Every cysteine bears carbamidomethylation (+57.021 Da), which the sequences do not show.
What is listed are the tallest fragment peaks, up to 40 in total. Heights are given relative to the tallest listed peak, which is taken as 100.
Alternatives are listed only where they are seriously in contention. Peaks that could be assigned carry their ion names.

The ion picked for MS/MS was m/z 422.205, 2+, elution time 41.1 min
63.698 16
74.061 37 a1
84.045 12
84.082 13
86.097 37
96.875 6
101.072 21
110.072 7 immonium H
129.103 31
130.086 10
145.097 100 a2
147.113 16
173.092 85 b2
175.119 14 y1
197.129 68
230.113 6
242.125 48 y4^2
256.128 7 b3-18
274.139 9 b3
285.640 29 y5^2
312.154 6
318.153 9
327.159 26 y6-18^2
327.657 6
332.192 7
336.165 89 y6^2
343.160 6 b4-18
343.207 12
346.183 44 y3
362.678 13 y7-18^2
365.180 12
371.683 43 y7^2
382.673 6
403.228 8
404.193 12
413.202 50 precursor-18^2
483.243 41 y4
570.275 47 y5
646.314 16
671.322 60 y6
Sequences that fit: {"TATSHGNR": "very high, 99%"}
PTMs: none; Calculated monoisotopic mass: 842.3995 Da; Cleavages seen: 6 of 7; Neutral mass: 842.395 Da

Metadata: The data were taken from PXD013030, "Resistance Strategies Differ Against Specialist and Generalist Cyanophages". Conditions of this sample: organism: Synechococcus; treatment: cyanophage infection. Enzymatic digestion was performed using trypsin. Fragmentation: HCD; instrument: Q Exactive.